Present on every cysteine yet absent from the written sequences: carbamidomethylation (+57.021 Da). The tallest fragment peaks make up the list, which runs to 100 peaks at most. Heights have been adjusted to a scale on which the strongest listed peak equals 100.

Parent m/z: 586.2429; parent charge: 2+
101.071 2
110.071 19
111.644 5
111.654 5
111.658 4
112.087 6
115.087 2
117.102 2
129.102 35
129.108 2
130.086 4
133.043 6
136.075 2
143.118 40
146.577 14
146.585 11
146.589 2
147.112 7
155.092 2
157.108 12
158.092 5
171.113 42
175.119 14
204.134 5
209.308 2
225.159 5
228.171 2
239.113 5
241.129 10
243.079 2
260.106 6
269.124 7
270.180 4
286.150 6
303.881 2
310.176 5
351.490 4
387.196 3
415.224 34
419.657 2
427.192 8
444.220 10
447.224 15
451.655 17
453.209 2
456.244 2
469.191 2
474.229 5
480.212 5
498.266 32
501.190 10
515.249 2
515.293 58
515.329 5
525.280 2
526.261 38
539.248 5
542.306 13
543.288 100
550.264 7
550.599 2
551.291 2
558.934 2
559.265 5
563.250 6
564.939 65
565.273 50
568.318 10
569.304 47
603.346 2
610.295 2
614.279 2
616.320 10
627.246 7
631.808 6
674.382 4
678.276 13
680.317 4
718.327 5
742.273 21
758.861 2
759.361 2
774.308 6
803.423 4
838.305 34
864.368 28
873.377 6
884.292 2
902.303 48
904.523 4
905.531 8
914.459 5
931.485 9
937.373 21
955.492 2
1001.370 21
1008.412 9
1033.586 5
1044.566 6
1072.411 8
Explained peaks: 147.112 (y1 +K); 204.134 (y2 +G); 480.212 (y4 +M[Oxidation]E); 627.246 (y5 +M[Oxidation]); 742.273 (y6 +D); 902.303 (y7 +C); 451.655 (y7++); 1001.370 (y8 +V); 501.190 (y8++); 1072.411 (y9 +A); 171.113 (b2 +VA); 270.180 (b3 +V); 129.102 (y1-H2O); 130.086 (y1-NH3); 563.250 (y5-CH4SO); 678.276 (y6-CH4SO); 838.305 (y7-CH4SO); 884.292 (y7-H2O); 419.657 (y7-CH4SO++); 937.373 (y8-CH4SO); 469.191 (y8-CH4SO++); 1008.412 (y9-CH4SO); 143.118 (a2); 133.043 (immonium C(cam))
Call: VAVCDM[Oxidation]M[Oxidation]EGK, probability 99%
Modifications: oxidation on M6 and oxidation on M7 | Calculated mass: 1170.4719 Da | Cleavages seen: 8 of 9 | From protein: Ubiquitin-conjugating enzyme E2 Z (UBE2Z, Q9H832) | Taxon: Homo sapiens | Stretches of unproven order: M7-E8
Probable second peptide in the scan: KIQEAASQGLK (2+), giving 603.346 (y6); 674.382 (y7); 803.423 (y8); 931.485 (y9); 1044.566 (y10)

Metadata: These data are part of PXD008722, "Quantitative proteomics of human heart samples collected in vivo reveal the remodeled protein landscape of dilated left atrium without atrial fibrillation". Source organism: Homo sapiens. Recorded for this sample: material: right atrium biopsy; clinical group: mitral valve regurgitation; fraction: 1. Digested with trypsin. Data were collected with HCD fragmentation on Q Exactive.